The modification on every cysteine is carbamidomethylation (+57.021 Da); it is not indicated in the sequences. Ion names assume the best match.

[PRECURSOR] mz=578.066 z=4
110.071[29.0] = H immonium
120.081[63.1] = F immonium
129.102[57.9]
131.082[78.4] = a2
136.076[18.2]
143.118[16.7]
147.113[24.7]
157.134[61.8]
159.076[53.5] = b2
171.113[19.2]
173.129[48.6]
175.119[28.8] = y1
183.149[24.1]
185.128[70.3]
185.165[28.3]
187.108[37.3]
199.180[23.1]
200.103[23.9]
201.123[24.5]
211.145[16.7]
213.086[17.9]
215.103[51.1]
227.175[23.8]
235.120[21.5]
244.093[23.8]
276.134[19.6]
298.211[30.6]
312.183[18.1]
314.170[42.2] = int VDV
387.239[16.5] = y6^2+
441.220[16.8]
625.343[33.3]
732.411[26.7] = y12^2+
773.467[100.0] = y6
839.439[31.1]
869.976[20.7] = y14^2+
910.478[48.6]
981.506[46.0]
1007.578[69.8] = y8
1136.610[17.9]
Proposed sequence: SAVDVVFQAQKEPHPLQFLR
Estimated confidence: 90%
PTMs: none
Elemental formula: C106H165N29O29
Monoisotopic mass: 2308.2328 Da
Explained intensity: 37%
Neutral mass: 2308.235 Da
Order not fixed by the main ion series: S1-A2, V3-V6, F7-Q8, A9-E12, P13-H14, P15-L19

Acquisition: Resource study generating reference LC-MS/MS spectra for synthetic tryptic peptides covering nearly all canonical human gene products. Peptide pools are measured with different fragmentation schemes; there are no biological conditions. Conditions of this sample: run type: standard. Ions fragmented via HCD. The peptides are synthetic standards.